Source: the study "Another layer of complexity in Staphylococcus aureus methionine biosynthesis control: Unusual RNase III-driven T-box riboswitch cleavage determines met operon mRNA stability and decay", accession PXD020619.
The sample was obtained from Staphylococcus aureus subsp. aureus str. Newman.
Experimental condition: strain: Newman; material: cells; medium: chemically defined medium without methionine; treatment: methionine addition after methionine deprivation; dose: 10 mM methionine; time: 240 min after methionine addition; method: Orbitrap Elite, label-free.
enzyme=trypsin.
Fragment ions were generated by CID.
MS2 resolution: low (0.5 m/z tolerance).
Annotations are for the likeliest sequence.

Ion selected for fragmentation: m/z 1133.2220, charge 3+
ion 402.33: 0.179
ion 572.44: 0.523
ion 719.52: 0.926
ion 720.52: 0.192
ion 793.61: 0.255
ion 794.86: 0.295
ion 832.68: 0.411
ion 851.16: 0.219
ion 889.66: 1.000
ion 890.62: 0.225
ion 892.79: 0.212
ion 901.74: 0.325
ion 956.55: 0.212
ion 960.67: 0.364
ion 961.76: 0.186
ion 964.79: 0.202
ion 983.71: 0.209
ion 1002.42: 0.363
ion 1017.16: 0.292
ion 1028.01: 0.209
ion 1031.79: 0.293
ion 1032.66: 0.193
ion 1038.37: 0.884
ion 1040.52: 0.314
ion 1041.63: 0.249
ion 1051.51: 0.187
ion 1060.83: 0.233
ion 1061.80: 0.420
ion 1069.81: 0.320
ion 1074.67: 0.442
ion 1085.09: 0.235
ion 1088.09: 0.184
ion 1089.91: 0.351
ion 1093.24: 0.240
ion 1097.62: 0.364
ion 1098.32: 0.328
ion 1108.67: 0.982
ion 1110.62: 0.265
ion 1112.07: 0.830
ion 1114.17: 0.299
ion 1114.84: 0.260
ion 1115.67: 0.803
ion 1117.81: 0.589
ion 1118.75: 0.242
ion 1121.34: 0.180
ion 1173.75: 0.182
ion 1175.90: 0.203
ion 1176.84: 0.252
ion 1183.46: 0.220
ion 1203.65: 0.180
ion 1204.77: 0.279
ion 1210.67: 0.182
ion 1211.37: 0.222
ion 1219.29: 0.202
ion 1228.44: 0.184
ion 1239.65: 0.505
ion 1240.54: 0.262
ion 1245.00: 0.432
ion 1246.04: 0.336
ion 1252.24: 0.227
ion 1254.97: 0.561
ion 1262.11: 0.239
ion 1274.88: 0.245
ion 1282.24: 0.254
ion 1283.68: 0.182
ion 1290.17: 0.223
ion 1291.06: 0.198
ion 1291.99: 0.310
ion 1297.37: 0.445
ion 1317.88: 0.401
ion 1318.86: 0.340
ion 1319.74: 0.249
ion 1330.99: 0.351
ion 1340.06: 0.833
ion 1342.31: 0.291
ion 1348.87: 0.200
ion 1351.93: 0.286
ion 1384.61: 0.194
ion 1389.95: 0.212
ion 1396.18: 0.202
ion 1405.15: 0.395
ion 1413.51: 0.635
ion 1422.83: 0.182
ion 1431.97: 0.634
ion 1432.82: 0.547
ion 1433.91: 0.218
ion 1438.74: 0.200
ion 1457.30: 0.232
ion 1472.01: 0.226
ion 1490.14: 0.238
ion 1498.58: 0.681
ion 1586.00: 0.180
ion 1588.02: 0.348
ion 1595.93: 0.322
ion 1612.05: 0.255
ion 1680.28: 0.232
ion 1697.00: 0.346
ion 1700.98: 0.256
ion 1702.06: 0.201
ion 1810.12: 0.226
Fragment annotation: 402.33 y3; 572.44 y5; 719.52 y6; 832.68 y7; 889.66 y8; 960.67 y9; 1074.67 y10; 1203.65 y11; 1317.88 y12; 1595.93 y14; 1697.00 y15; 1810.12 y16; 1040.52 y19 2+; 1097.62 y20 2+; 1002.42 b9; 1204.77 b11; 794.86 b15 2+; 1098.32 b20 2+; 1254.97 b23 2+; 1283.68 b24 2+; 1340.06 b25 2+; 1210.67 b22-H2O 2+; 1274.88 b24-H2O 2+; 983.71 y18 2+ or b18 2+; 720.52 y6 isotope; 890.62 y8 isotope; 961.76 y9 isotope; 1318.86 y12 isotope
Leading candidate: FHTDVMGDVTTN(+0.98)IGVITYDNENAGLFGINLR, medium, 80%